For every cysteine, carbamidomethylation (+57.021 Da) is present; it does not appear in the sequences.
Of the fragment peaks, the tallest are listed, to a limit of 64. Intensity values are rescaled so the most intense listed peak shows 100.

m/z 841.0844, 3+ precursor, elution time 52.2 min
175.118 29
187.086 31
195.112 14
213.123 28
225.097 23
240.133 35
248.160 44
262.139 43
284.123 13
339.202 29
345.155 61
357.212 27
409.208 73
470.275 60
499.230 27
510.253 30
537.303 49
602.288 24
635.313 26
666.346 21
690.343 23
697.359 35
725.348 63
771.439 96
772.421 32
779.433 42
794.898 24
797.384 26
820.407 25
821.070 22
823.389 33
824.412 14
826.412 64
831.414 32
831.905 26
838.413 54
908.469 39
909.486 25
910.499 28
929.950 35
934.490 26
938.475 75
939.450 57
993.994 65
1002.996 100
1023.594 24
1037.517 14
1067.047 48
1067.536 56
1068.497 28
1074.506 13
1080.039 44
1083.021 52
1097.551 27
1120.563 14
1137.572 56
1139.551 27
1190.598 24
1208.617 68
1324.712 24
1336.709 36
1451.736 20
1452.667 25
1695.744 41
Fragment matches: 248.160 (y2); 339.202 (b3-H2O); 357.212 (b3); 470.275 (int(PPFK)); 510.253 (y4); 725.348 (y6); 824.412 (y7); 939.450 (y8); 1068.497 (y9); 1074.506 (y19-NH3^2); 1080.039 (b19^2); 1083.021 (y19^2); 1137.572 (b20^2); 1695.744 (y15)
Suggested sequence: KVEPPFKPSLTNDEDVSQFDTK (prob. 0.90)
Formula: C112H173N27O39 | Bonds covered: 9 of 21 | From protein: Ribosomal protein S6 kinase (DPMN_015998, A0A9D4N8U9) | Location: 340-361 | Observed mass: 2520.231 Da | Order taken from the database: K1-E3, P4-K7, P8-D13, S17-Q18, T21-K22

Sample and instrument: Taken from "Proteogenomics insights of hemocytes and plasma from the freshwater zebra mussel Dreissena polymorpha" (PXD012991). In terms of species, the sample is from Dreissena polymorpha. Digestion enzyme: trypsin. The instrument was Q Exactive.